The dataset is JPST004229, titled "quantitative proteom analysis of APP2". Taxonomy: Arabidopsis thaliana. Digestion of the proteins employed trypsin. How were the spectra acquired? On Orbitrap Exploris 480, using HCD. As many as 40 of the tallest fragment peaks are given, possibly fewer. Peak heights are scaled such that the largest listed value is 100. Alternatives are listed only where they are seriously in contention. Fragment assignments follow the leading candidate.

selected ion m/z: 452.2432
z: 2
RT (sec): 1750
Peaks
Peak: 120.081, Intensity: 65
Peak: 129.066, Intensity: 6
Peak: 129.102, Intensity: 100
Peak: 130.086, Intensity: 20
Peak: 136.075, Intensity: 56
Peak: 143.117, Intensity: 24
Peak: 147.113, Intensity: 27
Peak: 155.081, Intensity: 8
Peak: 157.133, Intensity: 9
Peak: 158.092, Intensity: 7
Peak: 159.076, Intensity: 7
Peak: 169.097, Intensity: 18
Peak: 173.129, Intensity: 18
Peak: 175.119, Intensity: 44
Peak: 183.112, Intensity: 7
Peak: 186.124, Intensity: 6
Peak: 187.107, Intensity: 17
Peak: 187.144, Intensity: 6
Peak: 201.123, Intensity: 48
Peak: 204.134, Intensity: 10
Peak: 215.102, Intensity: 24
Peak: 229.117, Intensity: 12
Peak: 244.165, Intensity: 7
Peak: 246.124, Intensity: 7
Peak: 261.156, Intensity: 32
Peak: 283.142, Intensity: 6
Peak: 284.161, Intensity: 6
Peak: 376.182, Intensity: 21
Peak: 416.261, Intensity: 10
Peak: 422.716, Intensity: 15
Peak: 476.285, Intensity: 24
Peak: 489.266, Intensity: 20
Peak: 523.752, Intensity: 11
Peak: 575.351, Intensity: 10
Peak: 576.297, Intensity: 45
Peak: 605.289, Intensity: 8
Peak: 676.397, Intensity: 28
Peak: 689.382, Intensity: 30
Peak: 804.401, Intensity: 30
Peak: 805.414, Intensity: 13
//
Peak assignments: 129.102 y(1)-H2O+, 576.297 y(6)+, 261.156 y(3)+, 689.382 y(7)+, 804.401 y(8)+, 147.113 y(1)+, 215.102 b(2)+, 376.182 y(4)+, 130.086 y(1)-NH3+, 489.266 y(5)+, 187.107 a(2)+, 204.134 y(2)+, 186.124 y(2)-H2O+
Hits:
* VDISLDGGK, near certain
Theoretical neutral mass: 902.4709 Da
Backbone bonds with an ion: 8 of 8
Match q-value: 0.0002
Order taken from the database: none